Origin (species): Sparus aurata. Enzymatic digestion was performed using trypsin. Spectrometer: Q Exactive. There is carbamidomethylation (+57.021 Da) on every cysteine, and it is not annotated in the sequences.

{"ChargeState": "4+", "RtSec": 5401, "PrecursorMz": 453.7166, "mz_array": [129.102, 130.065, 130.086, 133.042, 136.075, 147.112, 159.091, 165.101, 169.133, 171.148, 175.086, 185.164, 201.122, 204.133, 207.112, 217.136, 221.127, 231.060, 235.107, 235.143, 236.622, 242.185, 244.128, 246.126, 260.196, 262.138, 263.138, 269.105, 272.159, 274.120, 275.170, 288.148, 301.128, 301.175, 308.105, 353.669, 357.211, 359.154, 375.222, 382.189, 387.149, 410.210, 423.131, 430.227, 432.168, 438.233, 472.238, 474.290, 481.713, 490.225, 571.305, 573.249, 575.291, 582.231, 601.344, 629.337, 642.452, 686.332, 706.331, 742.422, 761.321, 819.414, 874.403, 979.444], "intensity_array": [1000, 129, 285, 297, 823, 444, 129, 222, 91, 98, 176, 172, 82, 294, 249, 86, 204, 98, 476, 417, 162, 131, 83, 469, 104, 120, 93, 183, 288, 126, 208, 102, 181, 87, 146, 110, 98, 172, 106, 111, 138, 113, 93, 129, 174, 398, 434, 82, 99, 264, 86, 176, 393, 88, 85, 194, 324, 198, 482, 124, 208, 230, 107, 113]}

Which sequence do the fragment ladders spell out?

For precursor m/z 453.7166 and charge 4+: neutral mass 1810.837 Da.

The y-ion series, read from the C-terminus, with a start of 19.018 (water plus a proton):
y1 147.112: +128.094 = K
y2 204.133: +57.021 = G
y3 275.170: +71.037 = A
y4 438.233: +163.063 = Y
y5 575.291: +137.058 = H
y6 706.331: +131.040 = M
y7 819.414: +113.083 = L/I
y8 979.444: +160.030 = C(+57.02)
How far from the last y ion to MH+? 832.40 = a gap, not read here

b series | from N-terminus | start H+ (1.007):
b2 242.185: +241.178 = possibly K + L/I
b3 357.211: +115.026 = D
b4 472.238: +115.027 = D
b5 571.305: +99.067 = V
b6 686.332: +115.027 = D

Given the precursor mass, the b ion at 686.332 and the y ion at 979.444 break bonds that are 147.08 apart: F

What the steps support is [241.178]DDVDFCLMHYAGK; they leave the rest open. L stands for leucine or isoleucine, which have the same mass.

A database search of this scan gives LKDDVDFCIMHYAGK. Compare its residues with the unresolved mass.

241.178 = LK (calculated 241.179)
Peptide mass: 1810.838 Da (calculated).

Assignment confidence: almost certain, 99%
Matched peaks: {"y1": 147.112, "y2": 204.133, "y3": 275.170, "y4": 438.233, "y5": 575.291, "y5^2+": 288.148, "y6": 706.331, "y6^2+": 353.669, "y7": 819.414, "y7^2+": 410.210, "y8": 979.444, "y8^2+": 490.225, "b2": 242.185, "b3": 357.211, "b4": 472.238, "b4^2+": 236.622, "b5": 571.305, "b6": 686.332, "y1-H2O": 129.102, "y1-NH3": 130.086, "y8-NH3^2+": 481.713, "int YA-CO": 207.112, "int DD": 231.060, "int YA": 235.107, "int KD": 244.128, "int CI-CO": 246.126, "int MH": 269.105, "int CI": 274.120, "int HY": 301.128, "int FC": 308.105, "int KDD": 359.154, "int IMH": 382.189, "int DFC": 423.131, "int MHY": 432.168, "immonium C(cam)": 133.042, "immonium Y": 136.075}
Probable co-eluting peptide: LDRPFLVVICEHSTK (4+), giving b5 629.337, b6 742.422, y6 761.321, y7 874.403